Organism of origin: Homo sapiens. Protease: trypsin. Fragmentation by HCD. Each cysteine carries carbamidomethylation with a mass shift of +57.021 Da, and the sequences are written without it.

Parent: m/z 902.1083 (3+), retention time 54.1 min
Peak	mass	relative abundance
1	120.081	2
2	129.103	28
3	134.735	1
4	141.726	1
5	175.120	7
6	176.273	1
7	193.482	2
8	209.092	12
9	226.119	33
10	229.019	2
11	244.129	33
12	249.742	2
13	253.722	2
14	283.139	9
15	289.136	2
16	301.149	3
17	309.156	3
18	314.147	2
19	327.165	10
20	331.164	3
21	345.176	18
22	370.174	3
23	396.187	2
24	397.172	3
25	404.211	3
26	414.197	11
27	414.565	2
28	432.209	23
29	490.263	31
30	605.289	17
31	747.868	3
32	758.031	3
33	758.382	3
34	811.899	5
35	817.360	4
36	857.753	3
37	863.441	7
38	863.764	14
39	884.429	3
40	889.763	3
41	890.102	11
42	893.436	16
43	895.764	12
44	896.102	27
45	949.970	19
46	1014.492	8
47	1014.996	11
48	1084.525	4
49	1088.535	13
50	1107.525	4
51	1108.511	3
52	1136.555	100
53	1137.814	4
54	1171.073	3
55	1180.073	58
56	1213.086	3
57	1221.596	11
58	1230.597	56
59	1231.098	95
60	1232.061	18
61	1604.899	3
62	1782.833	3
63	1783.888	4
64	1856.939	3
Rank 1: DKTSPFELYQFFVRQPDDSVER selected as M+1 [probable, 90%]
Modifications: none
Formula: C122H179N31O39
Calculated monoisotopic mass: 2702.2976 Da
Share of listed intensity explained: 77%
Bonds covered: 12 of 21
Protein match: Tyrosine--tRNA ligase, mitochondrial (YARS2, Q9Y2Z4)
Residues the ladder does not order: D1-K2, P5-F6, F11-Q15, P16-D17, S19-E21
Peak assignments:
  120.08 immonium F
  175.12 y1
  226.12 b2-H2O
  244.13 b2
  327.17 b3-H2O
  345.18 b3
  404.21 a4
  414.20 b4-H2O
  432.21 b4
  490.26 y4
  605.29 y5
  747.87 y12 2+
  811.90 y13 2+
  817.36 y7
  884.43 y14-H2O 2+
  893.44 y14 2+
  895.76 p-H2O 3+
  896.10 p-NH3 3+
  949.97 y15 2+
  1014.49 y16 2+
  1015.00 y16 2+ iso1
  1107.53 b18 2+
  1136.56 y18 2+
  1171.07 y19-H2O 2+
  1180.07 y19 2+
  1221.60 y20-H2O 2+
  1230.60 y20 2+
  1231.10 y20 2+ iso1